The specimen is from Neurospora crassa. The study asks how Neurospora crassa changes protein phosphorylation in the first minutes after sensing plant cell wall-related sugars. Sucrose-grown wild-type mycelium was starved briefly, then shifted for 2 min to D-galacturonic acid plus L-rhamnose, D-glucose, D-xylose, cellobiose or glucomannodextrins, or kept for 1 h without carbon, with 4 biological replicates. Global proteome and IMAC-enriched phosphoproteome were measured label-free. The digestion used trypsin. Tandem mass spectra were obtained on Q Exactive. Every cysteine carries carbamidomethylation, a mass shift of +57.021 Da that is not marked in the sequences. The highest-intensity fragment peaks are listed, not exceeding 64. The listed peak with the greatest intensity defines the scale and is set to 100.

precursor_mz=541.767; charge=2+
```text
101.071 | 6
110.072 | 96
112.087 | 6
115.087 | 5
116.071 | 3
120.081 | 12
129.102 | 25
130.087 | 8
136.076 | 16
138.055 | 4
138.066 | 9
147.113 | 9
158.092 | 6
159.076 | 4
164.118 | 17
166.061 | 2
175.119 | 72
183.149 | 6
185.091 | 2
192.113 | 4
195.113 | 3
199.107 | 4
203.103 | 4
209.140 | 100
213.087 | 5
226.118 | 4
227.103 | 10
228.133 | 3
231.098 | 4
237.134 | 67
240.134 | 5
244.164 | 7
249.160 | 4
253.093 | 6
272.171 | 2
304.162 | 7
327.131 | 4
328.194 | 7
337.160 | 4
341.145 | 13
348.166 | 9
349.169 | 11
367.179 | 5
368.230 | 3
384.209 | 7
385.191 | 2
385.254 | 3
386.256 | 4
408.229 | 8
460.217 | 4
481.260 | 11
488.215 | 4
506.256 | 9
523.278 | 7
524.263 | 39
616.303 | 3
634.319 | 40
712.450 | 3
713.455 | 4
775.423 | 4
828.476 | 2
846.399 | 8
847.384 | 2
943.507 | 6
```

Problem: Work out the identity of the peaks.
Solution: 147.113: y1; 408.229: y3; 634.319: y5; 846.399: y7; 237.134: b2; 129.102: y1-H2O; 130.087: y1-NH3; 616.303: y5-H2O; 209.140: a2; 185.091: internal PD-CO; 199.107: internal PE-CO; 213.087: internal PD; 227.103: internal PE; 341.145: internal PEN; 488.215: internal PENF; 110.072: immonium H; 120.081: immonium F

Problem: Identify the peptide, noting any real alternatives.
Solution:
1. HVPDPENFK - highly likely

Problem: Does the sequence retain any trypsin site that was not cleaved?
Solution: Missed cleavages: none.